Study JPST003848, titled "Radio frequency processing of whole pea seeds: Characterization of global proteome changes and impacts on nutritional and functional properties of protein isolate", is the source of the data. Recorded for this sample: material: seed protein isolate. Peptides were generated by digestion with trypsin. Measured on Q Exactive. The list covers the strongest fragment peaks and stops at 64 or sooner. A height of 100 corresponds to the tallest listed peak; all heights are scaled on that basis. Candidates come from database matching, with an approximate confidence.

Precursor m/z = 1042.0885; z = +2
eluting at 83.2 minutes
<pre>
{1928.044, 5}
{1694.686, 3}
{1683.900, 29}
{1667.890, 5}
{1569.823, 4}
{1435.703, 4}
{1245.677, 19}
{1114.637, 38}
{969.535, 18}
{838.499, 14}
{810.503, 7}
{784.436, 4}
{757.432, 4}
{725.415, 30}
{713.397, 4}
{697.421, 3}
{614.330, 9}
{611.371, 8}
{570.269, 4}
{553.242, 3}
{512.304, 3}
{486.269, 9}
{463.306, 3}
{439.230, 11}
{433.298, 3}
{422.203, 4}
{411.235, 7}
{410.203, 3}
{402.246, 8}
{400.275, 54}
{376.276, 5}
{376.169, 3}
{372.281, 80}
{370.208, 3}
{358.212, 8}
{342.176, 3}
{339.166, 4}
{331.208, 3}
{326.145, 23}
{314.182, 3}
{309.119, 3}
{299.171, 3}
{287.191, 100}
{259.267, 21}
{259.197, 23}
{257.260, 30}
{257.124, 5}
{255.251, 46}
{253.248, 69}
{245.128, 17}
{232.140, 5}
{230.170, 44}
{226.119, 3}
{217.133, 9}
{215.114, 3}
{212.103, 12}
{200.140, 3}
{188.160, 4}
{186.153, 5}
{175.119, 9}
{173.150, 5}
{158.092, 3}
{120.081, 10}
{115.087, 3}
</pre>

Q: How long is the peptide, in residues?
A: It contains 17 residues.

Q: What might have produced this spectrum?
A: {"(+229.16)-GIPNNLMPFIQQVAVGR": 0.99}

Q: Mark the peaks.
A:
ion	m/z
imm F	120.081
y1-NH3+	158.092
y1+	175.119
PN internal	212.103
y2-NH3+	215.114
PF-CO internal	217.133
whole tag	230.170
y2+	232.140
PF internal	245.128
QQ internal	257.124
a1+	259.197
b1+	287.191
QVA internal	299.171
y3-NH3+	314.182
PNN internal	326.145
y3+	331.208
NNL internal	342.176
PFI internal	358.212
IQQ internal	370.208
a2+	372.281
MPF internal	376.169
b2+	400.275
y4+	402.246
IPNN internal	439.230
PFIQ internal	486.269
PNNLM internal	570.269
b4+	611.371
PFIQQ internal	614.330
a5+	697.421
PFIQQV internal	713.397
b5+	725.415
y7+	757.432
a6+	810.503
b6+	838.499
b7+	969.535
y10+	1114.637
y11+	1245.677
y14-NH3+	1569.823
y15+	1683.900

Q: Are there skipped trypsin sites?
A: Missed cleavages: none.

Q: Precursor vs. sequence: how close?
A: m/z (calc) = 1042.0878; error = +0.6 ppm.

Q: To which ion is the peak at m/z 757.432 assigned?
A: m/z 757.432, ion y7+, the last 7 residues (QQVAVGR), charge 1+.